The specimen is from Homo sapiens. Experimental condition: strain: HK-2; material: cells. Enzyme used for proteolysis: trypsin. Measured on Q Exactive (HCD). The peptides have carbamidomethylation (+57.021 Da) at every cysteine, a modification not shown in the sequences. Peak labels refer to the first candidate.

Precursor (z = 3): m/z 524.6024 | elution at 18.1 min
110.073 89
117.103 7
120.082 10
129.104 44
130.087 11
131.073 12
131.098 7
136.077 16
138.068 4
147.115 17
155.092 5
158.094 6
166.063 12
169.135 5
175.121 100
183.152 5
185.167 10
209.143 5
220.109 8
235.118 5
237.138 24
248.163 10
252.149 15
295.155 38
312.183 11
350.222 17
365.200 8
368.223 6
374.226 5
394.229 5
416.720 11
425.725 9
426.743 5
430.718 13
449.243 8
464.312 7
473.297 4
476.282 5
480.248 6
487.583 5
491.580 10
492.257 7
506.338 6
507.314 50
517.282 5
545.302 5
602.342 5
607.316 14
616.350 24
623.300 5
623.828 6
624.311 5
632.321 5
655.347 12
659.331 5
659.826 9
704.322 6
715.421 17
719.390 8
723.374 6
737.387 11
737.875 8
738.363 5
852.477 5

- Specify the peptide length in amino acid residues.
  13 residues.

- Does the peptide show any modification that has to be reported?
  No.

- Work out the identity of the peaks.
  110.07 H immonium | 129.10 y1-H2O | 130.09 y1-NH3 | 147.12 y1 | 209.14 a2 | 237.14 b2 | 248.16 y2 | 295.16 y5-H2O(2+) | 365.20 b3 | 416.72 y7-H2O(2+) | 425.73 y7(2+) | 476.28 y4 | 491.58 y12(3+) | 607.32 b5 | 659.33 y11-H2O(2+) | 659.83 y11-NH3(2+)

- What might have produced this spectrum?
  VHQLEDDKMDITK
Probability correct: 99%
Other possibilities: n/a